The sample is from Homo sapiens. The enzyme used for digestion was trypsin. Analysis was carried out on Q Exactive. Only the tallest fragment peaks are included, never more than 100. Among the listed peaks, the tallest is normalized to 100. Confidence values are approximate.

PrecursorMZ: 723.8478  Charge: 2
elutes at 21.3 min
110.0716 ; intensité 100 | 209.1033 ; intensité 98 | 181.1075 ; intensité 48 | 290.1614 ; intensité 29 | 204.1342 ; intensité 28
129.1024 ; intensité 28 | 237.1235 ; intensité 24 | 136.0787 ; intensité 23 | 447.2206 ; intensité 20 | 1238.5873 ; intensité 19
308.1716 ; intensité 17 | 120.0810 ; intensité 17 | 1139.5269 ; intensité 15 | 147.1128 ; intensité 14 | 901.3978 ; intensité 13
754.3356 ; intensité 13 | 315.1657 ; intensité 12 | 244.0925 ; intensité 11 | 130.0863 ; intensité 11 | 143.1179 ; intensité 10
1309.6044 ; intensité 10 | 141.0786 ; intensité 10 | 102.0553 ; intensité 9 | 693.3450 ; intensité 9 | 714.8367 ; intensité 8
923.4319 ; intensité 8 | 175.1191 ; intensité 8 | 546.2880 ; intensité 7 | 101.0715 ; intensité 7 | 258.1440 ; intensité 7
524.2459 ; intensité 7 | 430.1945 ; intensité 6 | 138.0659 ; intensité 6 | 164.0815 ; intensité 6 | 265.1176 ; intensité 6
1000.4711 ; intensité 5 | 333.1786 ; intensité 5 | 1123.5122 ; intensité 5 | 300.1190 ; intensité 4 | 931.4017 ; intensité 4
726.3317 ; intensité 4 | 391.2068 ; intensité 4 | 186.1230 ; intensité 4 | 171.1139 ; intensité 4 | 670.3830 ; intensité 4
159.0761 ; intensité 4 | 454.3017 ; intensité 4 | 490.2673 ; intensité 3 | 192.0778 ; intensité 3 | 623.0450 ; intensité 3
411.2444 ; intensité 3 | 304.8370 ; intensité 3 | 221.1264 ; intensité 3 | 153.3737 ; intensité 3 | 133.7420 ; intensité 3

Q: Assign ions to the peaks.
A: 147.1128: y1 +K, 204.1342: y2 +G, 333.1786: y3 +E, 447.2206: y4 +N, 546.2880: y5 +V, 1139.5269: y10, 1238.5873: y11 +V, 209.1033: b2 +HA, 308.1716: b3 +V, 524.2459: b5 +TD, 754.3356: b7 +TE, 901.3978: b8 +F, 1000.4711: b9 +V, 129.1024: y1-H2O, 130.0863: y1-NH3, 186.1230: y2-H2O, 315.1657: y3-H2O, 430.1945: y4-NH3, 290.1614: b3-H2O, 391.2068: b4-H2O, 181.1075: a2, 714.8367: parent-H2O(2+), 143.1179: AV-CO internal, 171.1139: AV internal, 244.0925: NE internal, 102.0553: imm(E), 110.0716: imm(H), 120.0810: imm(F)

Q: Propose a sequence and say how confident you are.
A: HAVTDTEFVNEGK
Estimated confidence: very high

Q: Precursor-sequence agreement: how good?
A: The expected m/z is 723.8466, making the error +1.6 ppm.

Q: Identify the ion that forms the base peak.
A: The annotation at m/z 110.0716 is imm(H), which stands for the immonium ion of histidine.

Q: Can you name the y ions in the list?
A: y1, y2, y3, y4, y5, y10 and y11.

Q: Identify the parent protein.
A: Very large A-kinase anchor protein (CRYBG3, Q68DQ2), residues 499 to 511.